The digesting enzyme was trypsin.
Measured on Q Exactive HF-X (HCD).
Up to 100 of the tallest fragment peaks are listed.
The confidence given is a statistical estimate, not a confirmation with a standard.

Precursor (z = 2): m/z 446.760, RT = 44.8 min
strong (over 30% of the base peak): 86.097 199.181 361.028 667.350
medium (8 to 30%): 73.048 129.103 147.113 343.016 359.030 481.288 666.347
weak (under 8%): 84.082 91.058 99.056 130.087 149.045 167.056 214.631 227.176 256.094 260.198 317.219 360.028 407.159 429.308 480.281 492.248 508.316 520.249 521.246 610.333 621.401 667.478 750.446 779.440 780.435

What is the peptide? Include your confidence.
LIGEYGLK
Match confidence: secure

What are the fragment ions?
- L/I immonium, 86.097
- a2, 199.181
- y6, 666.347
- y1, 147.113
- y1-H2O, 129.103
- y2, 260.198
- y4, 480.281
- b2, 227.176
- int GEYG, 407.159
- y3, 317.219
- y1-NH3, 130.087
- K-NH3 immonium, 84.082
- y7, 779.440

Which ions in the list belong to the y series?
y1, y2, y3, y4, y6 and y7.